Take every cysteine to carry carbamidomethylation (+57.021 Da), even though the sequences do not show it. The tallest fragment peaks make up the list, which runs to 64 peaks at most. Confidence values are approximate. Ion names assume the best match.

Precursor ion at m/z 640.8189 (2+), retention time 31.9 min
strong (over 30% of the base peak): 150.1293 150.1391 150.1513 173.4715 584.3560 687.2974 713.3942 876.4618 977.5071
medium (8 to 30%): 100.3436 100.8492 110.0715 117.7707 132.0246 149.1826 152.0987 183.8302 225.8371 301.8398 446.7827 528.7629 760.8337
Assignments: 584.3560 y6, 713.3942 y7 +E, 876.4618 y8 +Y, 977.5071 y9 +T
Top hit: TAMTYEGPAAIR
Probability: 90%
Theoretical neutral mass: 1279.6231 Da
Matched intensity: 31%
Bonds covered: 4 of 11
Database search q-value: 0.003
Protein match: Dihydroorotate dehydrogenase (quinone), mitochondrial (ura3, B6JXQ5)
Location: 407-418
Peptide ends: one end was not made by the enzyme
Order not fixed by the main ion series: T1-M3, G7-R12

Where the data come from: The origin of the sample is Schizosaccharomyces japonicus. Experimental condition: material: vegetative cells; genotype: Pab2-TurboID fusion; treatment: bait: Pab2-TurboID proximity labeling; extract: streptavidin enrichment of biotinylated proteins. Protein cleavage by trypsin. Run on Orbitrap Fusion, fragmented with HCD.